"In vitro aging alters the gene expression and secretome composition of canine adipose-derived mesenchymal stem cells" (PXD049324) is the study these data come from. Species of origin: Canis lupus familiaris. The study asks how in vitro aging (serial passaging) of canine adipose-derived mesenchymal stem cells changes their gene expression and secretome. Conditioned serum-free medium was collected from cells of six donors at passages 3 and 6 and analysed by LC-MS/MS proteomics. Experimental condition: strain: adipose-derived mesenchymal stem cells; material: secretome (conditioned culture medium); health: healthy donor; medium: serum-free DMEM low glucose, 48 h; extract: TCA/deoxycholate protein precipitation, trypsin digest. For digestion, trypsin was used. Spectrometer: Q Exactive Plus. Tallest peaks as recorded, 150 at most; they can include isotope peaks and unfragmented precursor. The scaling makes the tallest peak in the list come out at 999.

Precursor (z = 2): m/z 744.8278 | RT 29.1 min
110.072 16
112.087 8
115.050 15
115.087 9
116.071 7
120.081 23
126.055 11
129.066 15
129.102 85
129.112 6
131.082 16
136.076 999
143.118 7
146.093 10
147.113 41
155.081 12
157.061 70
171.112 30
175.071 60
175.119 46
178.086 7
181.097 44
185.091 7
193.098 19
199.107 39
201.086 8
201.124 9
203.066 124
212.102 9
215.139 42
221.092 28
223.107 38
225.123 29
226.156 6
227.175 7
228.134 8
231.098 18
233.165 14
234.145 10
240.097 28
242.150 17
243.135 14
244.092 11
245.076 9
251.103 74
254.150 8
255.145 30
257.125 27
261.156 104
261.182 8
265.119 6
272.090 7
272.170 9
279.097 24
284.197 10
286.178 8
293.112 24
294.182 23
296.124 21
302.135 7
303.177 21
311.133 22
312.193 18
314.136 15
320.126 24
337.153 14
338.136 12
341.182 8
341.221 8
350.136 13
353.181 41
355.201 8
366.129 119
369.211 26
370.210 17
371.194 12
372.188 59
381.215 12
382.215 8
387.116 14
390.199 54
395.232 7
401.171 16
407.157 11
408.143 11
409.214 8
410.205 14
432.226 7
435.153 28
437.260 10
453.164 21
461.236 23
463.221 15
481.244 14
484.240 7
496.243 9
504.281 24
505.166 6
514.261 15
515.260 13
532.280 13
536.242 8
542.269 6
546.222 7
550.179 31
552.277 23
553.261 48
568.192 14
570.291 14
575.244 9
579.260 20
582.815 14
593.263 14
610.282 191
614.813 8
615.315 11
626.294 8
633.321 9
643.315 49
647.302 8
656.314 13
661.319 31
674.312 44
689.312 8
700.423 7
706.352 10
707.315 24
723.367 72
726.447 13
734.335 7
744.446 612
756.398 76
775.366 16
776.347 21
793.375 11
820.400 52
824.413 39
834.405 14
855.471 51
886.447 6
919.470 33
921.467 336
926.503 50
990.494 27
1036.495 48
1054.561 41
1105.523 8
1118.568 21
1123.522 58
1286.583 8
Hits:
* SDYSDPTIGYENK, probability 0.99
Formula: C64H93N15O26 | Calculated monoisotopic mass: 1487.6416 Da | Error: -0.4 ppm | Explained intensity: 58% | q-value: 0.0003
Labelled peaks: [(136.08, "imm Y"), (921.47, "y(8)"), (610.28, "y(5)"), (203.07, "b(2)"), (366.13, "b(3)"), (261.16, "y(2)"), (129.10, "y(1)-H2O"), (251.10, "internal-YS"), (723.37, "y(6)"), (175.07, "a(2)"), (372.19, "y(3)-H2O"), (1123.52, "y(10)"), (390.20, "y(3)"), (1036.50, "y(9)"), (553.26, "y(4)"), (181.10, "internal-PT-H2O"), (215.14, "internal-TI"), (353.18, "y(6)-H2O++"), (147.11, "y(1)"), (824.41, "y(7)"), (199.11, "internal-PT"), (223.11, "internal-YS-CO"), (661.32, "internal-PTIGYE"), (550.18, "b(5)-H2O"), (171.11, "internal-IG"), (435.15, "b(4)-H2O"), (221.09, "internal-GY"), (369.21, "internal-PTIG"), (279.10, "internal-DY"), (293.11, "internal-YE"), (461.24, "y(8)++"), (294.18, "internal-PTI-H2O"), (453.16, "b(4)"), (296.12, "internal-DPT-H2O"), (193.10, "internal-GY-CO"), (312.19, "internal-PTI"), (314.14, "internal-DPT"), (463.22, "internal-IGYE"), (568.19, "b(5)"), (350.14, "internal-GYE"), (532.28, "internal-PTIGY"), (338.14, "a(3)"), (407.16, "internal-YEN"), (244.09, "internal-EN"), (1105.52, "y(10)-H2O"), (1286.58, "y(11)"), (143.12, "internal-IG-CO"), (265.12, "internal-YE-CO")]
Probable second peptide in the scan: ELQQAVLQM(ox)EQR (2+, m/z 744.88): y(1) 175.12, b(2) 243.14, y(2) 303.18, b(3) 371.19, b(5) 570.29, y(5) 707.32, y(6) 820.40, y(7) 919.47, y(9) 1118.57